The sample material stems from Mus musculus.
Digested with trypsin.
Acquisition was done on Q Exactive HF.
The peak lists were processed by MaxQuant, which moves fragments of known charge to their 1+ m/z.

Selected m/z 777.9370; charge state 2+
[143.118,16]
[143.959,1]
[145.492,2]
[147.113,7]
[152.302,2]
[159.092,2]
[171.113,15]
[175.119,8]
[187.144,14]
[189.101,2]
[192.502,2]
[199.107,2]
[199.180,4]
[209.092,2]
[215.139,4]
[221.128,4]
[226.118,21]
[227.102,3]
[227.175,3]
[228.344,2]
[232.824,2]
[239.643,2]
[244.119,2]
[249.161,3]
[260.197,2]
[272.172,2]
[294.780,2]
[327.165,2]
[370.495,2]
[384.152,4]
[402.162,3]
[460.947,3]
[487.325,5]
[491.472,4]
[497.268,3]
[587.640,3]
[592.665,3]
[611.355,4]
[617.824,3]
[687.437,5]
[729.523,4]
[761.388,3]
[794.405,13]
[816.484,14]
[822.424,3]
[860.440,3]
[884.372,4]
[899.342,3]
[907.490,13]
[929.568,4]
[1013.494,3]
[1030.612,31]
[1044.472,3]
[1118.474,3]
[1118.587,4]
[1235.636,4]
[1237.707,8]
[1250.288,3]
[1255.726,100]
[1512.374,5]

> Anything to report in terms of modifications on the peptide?
No.

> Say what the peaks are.
- 143.12: a2
- 147.11: y1
- 171.11: b2
- 187.14: int. TI-CO
- 199.11: int. EP-CO
- 199.18: int. IL-CO
- 209.09: int. EP-H2O
- 215.14: int. TI
- 226.12: int. PQ
- 227.10: int. EP
- 227.18: int. IL
- 260.20: y2
- 327.17: int. PQT
- 487.33: y4
- 687.44: y6
- 816.48: y7
- 929.57: y8
- 1030.61: y9
- 1237.71: y11-H2O
- 1255.73: y11

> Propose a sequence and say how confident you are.
* GLEPQTIESINILK: very strong, 99%